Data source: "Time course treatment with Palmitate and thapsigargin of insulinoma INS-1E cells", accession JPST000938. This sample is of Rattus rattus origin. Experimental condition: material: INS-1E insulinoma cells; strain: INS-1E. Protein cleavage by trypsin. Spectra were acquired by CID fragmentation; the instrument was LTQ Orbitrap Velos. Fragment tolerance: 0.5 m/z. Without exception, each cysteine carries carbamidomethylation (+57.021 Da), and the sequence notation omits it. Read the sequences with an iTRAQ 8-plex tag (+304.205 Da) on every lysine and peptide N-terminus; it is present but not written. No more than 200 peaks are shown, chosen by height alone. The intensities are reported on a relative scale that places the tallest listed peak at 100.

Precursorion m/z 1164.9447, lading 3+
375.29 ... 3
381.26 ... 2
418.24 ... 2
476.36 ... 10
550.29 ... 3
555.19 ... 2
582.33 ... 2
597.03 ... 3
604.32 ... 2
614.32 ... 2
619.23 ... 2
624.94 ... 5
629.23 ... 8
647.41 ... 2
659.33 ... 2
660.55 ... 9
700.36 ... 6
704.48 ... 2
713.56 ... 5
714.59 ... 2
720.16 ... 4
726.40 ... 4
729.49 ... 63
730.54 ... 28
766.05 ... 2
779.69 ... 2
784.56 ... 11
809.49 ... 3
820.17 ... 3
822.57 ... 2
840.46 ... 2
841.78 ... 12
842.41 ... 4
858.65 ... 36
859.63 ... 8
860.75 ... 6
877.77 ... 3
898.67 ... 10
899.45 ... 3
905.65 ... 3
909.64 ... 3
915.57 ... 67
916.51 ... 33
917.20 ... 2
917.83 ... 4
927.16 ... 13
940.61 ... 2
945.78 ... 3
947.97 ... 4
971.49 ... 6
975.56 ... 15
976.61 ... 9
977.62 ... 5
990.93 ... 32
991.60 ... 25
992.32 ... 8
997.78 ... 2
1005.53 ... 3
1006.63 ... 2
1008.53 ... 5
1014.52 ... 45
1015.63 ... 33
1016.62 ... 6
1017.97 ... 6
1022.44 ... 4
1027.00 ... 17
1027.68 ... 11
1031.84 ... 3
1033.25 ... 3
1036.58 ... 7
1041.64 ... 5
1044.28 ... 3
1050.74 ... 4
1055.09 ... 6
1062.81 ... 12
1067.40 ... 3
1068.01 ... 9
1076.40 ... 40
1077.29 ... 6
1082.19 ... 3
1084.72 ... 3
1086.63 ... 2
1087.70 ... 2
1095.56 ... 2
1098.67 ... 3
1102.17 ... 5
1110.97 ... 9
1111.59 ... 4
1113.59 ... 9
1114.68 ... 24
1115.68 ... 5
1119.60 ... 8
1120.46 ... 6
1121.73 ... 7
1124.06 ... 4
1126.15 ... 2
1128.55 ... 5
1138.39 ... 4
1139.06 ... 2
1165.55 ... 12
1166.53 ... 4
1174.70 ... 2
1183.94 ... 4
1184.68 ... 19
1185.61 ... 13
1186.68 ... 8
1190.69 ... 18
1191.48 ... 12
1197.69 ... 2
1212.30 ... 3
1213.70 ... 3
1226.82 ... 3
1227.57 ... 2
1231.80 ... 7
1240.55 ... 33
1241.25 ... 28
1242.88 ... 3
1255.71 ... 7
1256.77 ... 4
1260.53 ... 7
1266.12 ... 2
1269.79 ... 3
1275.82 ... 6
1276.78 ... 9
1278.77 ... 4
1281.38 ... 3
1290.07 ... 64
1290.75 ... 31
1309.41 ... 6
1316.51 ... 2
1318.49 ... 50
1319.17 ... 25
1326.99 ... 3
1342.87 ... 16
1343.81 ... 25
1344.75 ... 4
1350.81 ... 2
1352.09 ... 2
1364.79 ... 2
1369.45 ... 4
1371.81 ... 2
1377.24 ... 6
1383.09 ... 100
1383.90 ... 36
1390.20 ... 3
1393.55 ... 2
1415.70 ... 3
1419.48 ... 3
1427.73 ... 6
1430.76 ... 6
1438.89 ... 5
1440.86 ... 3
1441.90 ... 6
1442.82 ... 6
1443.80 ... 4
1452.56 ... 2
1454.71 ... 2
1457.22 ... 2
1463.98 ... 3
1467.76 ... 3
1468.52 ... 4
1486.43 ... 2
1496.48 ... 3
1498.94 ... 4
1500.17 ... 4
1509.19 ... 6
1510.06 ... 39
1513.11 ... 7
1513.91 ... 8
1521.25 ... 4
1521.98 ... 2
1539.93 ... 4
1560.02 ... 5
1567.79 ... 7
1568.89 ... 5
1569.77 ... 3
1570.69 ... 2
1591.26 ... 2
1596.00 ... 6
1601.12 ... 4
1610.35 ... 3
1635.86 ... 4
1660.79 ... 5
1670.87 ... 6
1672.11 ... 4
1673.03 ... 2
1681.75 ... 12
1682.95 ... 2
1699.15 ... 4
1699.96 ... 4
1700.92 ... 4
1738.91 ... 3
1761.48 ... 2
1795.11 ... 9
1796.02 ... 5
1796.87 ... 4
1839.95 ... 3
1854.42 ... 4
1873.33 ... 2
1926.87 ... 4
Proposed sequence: ILTVEDHYYEGGIGEAVSAAVVGEPGVTVTR (prob. 99%)
Modified residues: only the fixed ones | Calculated mass: 3491.8091 Da | Precursor mass error: +0.9 ppm | Intensity explained: 50% | Cleavages seen: 18 of 30 | Precursor neutral mass: 3491.812 Da
Marked peaks: 375.29 -> y3 | 476.36 -> y4 | 729.49 -> y7 | 730.54 -> y7 iso1 | 784.56 -> b10++ | 841.78 -> b12++ or y18-NH3++ | 858.65 -> y8 | 859.63 -> y8 iso1 | 915.57 -> y9 | 916.51 -> y9 iso1 | 975.56 -> b6 | 976.61 -> b6 iso1 | 990.93 -> b15++ | 1014.52 -> y10 | 1015.63 -> y10 iso1 | 1027.00 -> b16++ | 1076.40 -> b17++ | 1113.59 -> y11 | 1184.68 -> y12 | 1185.61 -> y12 iso1 | 1190.69 -> b20++ | 1240.55 -> b21++ | 1255.71 -> y13 | 1256.77 -> y13 iso1 | 1275.82 -> b8 | 1290.07 -> b22++ | 1318.49 -> b23++ | 1342.87 -> y14 | 1383.09 -> b24++ | 1438.89 -> b9 | 1441.90 -> y15 | 1442.82 -> y15 iso1 | 1567.79 -> b10 | 1568.89 -> b10 iso1 | 1681.75 -> b12 | 1682.95 -> b12 iso1 | 1795.11 -> b13 | 1796.02 -> b13 iso1